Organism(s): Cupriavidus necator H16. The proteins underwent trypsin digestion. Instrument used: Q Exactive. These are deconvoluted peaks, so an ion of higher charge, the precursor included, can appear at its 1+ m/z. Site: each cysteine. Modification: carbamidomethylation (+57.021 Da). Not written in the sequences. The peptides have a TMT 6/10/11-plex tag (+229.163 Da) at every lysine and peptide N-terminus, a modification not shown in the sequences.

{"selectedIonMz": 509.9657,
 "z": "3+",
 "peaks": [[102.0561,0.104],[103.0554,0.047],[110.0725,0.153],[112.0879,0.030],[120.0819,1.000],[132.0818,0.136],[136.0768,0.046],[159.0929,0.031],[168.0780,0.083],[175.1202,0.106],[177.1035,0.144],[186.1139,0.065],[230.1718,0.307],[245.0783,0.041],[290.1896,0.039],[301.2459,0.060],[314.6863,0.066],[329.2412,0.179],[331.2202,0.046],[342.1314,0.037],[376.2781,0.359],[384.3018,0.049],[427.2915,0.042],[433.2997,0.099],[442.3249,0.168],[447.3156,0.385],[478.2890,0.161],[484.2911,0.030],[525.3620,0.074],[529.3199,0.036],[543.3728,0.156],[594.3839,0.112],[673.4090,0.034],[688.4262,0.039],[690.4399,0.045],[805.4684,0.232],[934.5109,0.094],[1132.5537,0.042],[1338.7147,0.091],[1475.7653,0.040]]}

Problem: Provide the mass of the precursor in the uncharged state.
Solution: With 1.00728 as the proton mass, (m/z − 1.00728) × 3 = 1526.875 Da.

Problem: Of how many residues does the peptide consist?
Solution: 9 amino acid residues.

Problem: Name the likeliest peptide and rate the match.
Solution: VITFDEFAK
Match confidence: high

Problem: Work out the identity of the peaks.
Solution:
120.0819,Imm-F
447.3156,y(2)
376.2781,y(1)
230.1718,whole tag
805.4684,b(5)
329.2412,b(1)
442.3249,b(2)
543.3728,b(3)
594.3839,y(3)
102.0561,Imm-E
934.5109,b(6)
525.3620,b(3)-H2O
301.2459,a(1)
690.4399,b(4)
245.0783,internal DE